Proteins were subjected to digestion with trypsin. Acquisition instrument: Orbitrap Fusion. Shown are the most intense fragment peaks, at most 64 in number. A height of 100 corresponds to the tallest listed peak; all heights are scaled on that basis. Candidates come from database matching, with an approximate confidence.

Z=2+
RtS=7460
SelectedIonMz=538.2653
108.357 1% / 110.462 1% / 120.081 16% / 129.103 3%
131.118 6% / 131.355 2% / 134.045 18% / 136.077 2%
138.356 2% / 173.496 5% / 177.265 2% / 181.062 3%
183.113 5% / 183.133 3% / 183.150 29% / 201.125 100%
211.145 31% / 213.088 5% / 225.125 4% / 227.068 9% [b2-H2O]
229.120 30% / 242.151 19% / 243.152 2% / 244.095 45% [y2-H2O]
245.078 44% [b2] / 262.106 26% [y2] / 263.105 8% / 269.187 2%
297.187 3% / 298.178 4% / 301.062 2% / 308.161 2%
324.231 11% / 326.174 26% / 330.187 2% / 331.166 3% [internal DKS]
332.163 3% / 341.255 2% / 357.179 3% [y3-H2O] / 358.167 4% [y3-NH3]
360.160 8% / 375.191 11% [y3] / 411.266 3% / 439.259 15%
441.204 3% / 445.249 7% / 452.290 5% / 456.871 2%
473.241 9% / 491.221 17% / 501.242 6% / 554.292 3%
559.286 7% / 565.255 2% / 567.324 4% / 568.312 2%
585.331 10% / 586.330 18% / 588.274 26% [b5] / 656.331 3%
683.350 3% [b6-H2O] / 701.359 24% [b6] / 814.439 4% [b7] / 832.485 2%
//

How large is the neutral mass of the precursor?
Mass (neutral) 1074.516 Da, computed as (m/z − 1.00728) × 2.

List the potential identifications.
EDKSQLLEN
Confidence: 95%